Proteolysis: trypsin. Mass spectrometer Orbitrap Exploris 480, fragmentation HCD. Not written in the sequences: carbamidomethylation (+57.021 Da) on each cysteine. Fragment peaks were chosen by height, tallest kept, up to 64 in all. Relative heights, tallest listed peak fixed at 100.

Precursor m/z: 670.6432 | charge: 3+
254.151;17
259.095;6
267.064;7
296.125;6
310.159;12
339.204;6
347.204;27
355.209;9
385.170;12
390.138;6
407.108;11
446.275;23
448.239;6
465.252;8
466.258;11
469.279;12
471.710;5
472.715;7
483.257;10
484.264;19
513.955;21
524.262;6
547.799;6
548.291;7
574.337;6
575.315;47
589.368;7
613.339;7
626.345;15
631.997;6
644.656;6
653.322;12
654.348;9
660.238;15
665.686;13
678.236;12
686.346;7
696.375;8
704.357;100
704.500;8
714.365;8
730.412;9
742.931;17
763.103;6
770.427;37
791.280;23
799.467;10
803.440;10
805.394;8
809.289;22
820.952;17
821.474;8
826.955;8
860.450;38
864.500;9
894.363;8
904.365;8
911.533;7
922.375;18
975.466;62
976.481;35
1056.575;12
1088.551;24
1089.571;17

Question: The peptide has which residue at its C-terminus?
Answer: R, arginine.

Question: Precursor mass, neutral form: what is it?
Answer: 2008.908 Da, calculated as (m/z − 1.00728) × 3.

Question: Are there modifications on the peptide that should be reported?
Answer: None.

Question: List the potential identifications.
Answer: ETTACDMIIDGVEEVTAR, almost certain, 99%

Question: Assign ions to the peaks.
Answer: 347.204: y3+, 385.170: b4-H2O+, 407.108: internal CDM, 446.275: y4+, 575.315: y5+, 660.238: b6-H2O+, 678.236: b6+, 686.346: y6-H2O+, 704.357: y6+, 791.280: b7-H2O+, 803.440: y7+, 809.289: b7+, 860.450: y8+, 904.365: b8-H2O+, 922.375: b8+, 975.466: y9+, 1088.551: y10+

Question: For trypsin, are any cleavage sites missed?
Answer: No.

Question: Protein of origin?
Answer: Glutathione S-transferase (MXAN_3623, Q1D6B3), residues 100 to 117.